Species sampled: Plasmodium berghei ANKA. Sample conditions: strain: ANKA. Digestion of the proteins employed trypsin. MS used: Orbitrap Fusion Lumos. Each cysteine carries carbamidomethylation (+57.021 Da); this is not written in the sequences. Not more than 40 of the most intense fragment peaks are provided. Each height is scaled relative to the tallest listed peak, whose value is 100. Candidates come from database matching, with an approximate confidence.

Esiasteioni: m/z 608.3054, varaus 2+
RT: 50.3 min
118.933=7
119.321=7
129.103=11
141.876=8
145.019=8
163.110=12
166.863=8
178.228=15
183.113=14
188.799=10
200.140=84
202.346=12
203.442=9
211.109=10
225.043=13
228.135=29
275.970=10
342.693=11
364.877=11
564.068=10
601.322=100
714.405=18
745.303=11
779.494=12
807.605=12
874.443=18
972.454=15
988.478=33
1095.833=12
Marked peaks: 601.322 y5, 714.405 y6, 874.443 y7, 988.478 y8, 228.135 b2, 129.103 y1-H2O, 211.109 b2-NH3, 200.140 a2
Hits:
#1 NLNCIPDIEK (prob. 90%)
Chemical formula: C51H86N14O18S; Monoisotopic mass: 1214.5965 Da; Cleavages seen: 4 of 9; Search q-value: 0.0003; Protein match: ATP-dependent RNA helicase DDX60, putative (PBANKA_0418000, A0A509AKV6); Organism: Plasmodium berghei; Precursor neutral mass: 1214.596 Da; Order not shown by the fragments: N1-L2, P6-K10